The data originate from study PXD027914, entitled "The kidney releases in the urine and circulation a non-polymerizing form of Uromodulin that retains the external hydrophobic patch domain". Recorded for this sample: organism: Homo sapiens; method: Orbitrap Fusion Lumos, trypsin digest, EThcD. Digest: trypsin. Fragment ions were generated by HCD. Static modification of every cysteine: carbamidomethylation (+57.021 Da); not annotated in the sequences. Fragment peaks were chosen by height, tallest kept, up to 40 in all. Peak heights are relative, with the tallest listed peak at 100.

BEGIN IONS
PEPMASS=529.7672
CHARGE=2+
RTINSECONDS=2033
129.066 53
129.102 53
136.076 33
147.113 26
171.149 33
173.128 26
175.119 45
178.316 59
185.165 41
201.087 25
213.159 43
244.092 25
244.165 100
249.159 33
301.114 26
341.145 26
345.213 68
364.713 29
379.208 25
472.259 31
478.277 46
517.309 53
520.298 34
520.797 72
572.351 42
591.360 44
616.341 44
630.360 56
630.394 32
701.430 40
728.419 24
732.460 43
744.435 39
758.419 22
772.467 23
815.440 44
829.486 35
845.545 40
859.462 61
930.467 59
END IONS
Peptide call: GADGQVWTPK, 0.99
Modified residues: none
Elemental formula: C47H71N13O15
Error: +0.6 ppm
Order taken from the database: G1-A2, V6-W7
Peak assignments: 129.066 [b2], 129.102 [y1-H2O], 147.113 [y1], 244.092 [b3], 244.165 [y2], 301.114 [b4], 345.213 [y3], 630.360 [y5], 758.419 [y6], 815.440 [y7], 930.467 [y8]